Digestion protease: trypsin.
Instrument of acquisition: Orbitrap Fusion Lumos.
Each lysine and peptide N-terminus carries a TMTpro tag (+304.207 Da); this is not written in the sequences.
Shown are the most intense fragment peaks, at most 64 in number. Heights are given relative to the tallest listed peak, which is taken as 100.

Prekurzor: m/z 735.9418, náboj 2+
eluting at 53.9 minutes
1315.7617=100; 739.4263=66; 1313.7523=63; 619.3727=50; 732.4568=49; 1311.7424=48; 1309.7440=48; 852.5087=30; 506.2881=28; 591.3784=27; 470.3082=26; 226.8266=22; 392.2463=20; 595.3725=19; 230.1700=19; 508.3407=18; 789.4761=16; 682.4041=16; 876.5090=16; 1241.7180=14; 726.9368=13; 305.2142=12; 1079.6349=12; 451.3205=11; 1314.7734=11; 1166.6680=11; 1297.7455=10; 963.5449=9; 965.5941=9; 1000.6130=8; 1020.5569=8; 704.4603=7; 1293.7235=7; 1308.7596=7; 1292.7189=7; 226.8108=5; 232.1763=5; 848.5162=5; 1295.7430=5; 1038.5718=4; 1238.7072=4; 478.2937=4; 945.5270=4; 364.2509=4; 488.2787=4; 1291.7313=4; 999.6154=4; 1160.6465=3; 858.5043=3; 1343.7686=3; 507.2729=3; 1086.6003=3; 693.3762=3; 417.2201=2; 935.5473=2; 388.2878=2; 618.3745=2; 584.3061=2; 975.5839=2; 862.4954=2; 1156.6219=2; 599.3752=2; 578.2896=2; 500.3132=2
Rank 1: SNLLGSSGK (confidence 0.99)
PTMs: only the fixed ones
Elemental formula: C51[13C]14H113N13[15N]4O20
Monoisotopic mass: 1469.8699 Da
Precursor mass error: -0.6 ppm
Bonds covered: 8 of 8
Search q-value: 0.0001
Peaks accounted for: y1 451.3205; y2 508.3407; y3 595.3725; y4 682.4041; y5 739.4263; y6 852.5087; y7 965.5941; y8 1079.6349; b1 392.2463; b2 506.2881; b3 619.3727; b4 732.4568; b5 789.4761; b6 876.5090; b7 963.5449; b8 1020.5569; b2-H2O 488.2787; b6-H2O 858.5043; b7-H2O 945.5270; a1 364.2509; a2 478.2937; a3 591.3784; a4 704.4603; a6 848.5162; a7 935.5473; p-H2O^2 726.9368; tag ion 305.2142